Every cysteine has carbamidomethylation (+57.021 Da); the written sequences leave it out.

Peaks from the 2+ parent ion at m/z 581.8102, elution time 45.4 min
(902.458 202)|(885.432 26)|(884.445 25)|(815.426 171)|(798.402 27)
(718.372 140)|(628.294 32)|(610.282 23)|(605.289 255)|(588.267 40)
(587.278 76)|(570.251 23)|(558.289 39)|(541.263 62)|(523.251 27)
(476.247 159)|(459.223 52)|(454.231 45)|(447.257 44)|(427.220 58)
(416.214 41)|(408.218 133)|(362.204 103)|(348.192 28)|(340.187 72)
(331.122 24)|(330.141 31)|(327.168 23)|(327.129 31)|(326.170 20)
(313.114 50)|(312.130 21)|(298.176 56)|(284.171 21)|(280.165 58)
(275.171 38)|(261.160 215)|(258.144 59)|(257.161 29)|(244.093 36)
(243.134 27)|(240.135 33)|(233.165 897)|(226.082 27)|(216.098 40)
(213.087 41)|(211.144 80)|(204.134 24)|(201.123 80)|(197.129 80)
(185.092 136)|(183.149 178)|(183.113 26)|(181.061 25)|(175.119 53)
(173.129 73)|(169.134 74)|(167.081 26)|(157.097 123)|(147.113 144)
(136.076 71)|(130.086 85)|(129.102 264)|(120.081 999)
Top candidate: FISPIENSQK (prob. 0.99)
Mods: none; Molecular formula: C52H83N13O17; Theoretical neutral mass: 1161.6030 Da; Precursor mass error: +2.5 ppm; Cleavages seen: 8 of 9; Protein's organism: Treponema denticola; Observed mass: 1161.606 Da; Stretches of unproven order: F1-I2
Fragment annotation: 120.081 = F immonium; 129.102 = y1-H2O+; 130.086 = y1-NH3+; 147.113 = y1+; 157.097 = internal SP-CO; 167.081 = internal SP-H2O; 173.129 = internal IS-CO; 183.113 = internal IS-H2O; 183.149 = internal PI-CO; 185.092 = internal SP; 201.123 = internal IS; 211.144 = internal PI; 216.098 = internal SQ; 226.082 = internal EN-H2O; 233.165 = a2+; 243.134 = internal IE; 244.093 = internal EN; 257.161 = y2-H2O+; 258.144 = y2-NH3+; 261.160 = b2+; 275.171 = y2+; 280.165 = internal ISP-H2O; 298.176 = internal ISP; 312.130 = internal NSQ-H2O; 313.114 = internal ENS-H2O; 330.141 = internal NSQ; 331.122 = internal ENS; 340.187 = internal PIE; 348.192 = b3+; 362.204 = y3+; 408.218 = y7++; 427.220 = internal SPIE; 454.231 = internal PIEN; 459.223 = y4-NH3+; 476.247 = y4+; 541.263 = internal PIENS; 587.278 = y5-H2O+; 588.267 = y5-NH3+; 605.289 = y5+; 718.372 = y6+; 798.402 = y7-NH3+; 815.426 = y7+; 884.445 = y8-H2O+; 885.432 = y8-NH3+; 902.458 = y8+

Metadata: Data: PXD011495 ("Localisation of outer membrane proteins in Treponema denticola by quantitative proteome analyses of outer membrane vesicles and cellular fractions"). The sample was taken from Treponema denticola ATCC 35405. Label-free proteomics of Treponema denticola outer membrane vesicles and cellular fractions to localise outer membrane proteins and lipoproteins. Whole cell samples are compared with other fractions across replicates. Recorded for this sample: strain: ATCC 35405. Proteolysis was carried out with trypsin. For these measurements the instrument was Q Exactive and fragmentation was done by HCD.